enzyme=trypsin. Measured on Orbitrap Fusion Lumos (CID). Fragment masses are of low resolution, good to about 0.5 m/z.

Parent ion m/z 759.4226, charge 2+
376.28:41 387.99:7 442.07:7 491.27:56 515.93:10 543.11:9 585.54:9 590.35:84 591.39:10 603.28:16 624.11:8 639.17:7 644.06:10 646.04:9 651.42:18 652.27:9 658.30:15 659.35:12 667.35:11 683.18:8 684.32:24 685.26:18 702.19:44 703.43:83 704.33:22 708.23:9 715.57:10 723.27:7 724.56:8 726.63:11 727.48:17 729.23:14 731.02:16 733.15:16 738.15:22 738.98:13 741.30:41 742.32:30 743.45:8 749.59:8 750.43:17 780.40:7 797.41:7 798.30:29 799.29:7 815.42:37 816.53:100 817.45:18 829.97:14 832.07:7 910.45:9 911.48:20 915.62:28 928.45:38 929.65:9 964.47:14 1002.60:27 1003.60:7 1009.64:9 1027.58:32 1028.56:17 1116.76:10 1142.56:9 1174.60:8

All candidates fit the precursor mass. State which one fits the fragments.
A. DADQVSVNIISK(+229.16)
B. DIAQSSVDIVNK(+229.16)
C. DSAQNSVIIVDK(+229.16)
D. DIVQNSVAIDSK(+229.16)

C

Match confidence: 0.99
Ions assigned:
y1+	376.28
y2+	491.27
y3+	590.35
y4+	703.43
y5+	816.53
y6+	915.62
y7+	1002.60
y8+	1116.76
b6+	603.28
b8+	815.42
b9+	928.45
b10+	1027.58
b11+	1142.56
b7-H2O+	684.32
b8-H2O+	797.41
b8-NH3+	798.30
b9-H2O+	910.45
b9-NH3+	911.48
y11++ or b7+	702.19
precursor-H2O++	750.43
y3+ M+1	591.39
y4+ M+1	704.33
b8-NH3+ M+1	799.29
y5+ M+1	817.45
y7+ M+1	1003.60
b10+ M+1	1028.56